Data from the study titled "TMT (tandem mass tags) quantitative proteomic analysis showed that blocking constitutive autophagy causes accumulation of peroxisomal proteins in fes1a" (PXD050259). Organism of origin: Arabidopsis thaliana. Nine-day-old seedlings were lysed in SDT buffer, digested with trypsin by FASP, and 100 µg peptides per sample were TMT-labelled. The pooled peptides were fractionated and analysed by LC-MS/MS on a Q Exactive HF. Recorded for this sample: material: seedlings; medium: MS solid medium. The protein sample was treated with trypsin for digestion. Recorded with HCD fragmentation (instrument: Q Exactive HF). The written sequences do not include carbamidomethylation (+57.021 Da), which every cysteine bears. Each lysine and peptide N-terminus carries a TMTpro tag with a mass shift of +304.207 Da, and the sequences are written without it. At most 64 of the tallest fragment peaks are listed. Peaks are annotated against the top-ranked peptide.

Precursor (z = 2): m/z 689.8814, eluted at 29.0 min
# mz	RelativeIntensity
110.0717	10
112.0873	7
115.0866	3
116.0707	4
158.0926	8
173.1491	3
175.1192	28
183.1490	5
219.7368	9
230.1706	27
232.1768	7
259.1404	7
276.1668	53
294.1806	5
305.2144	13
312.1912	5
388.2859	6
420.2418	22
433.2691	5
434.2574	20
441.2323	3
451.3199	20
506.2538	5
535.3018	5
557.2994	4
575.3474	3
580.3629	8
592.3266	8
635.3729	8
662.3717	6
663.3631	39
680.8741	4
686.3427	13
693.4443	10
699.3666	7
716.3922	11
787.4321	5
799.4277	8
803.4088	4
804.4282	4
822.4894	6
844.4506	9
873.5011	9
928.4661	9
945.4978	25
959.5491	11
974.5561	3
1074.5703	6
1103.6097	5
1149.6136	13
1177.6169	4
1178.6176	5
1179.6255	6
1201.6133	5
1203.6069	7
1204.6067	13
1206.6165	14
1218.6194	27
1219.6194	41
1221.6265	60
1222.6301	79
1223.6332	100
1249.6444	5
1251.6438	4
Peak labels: 175.1192 is y1 +R, 276.1668 is y2 +T, 506.2538 is y4 +TE, 716.3922 is y6 +PI, 787.4321 is y7 +A, 844.4506 is y8 +G, 945.4978 is y9 +T, 434.2574 is b1 +E, 535.3018 is b2 +T, 592.3266 is b3 +G, 663.3631 is b4 +A, 873.5011 is b6 +PI, 974.5561 is b7 +T, 158.0926 is y1-17, 259.1404 is y2-17, 699.3666 is y6-17, 928.4661 is y9-17, 635.3729 is a4, 680.8741 is p-18^2+, 294.1806 is internal-PIT-18, 312.1912 is internal-PIT, 441.2323 is internal-PITE, 112.0873 is immonium R-17, 305.2144 is cleaved tag
Match: ETGAPITETR 99%
Modified residues: only the fixed ones | Chemical formula: C52[13C]7H100N14[15N]2O21 | Theoretical neutral mass: 1377.7424 Da | Explained intensity: 33% | Bond coverage: 8 of 9 | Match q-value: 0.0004 | From protein: NADP-dependent malic enzyme 2 (NADP-ME2, Q9LYG3) | Taxon: Arabidopsis thaliana | Measured neutral mass: 1377.748 Da | Residues whose order the peaks leave open: P5-I6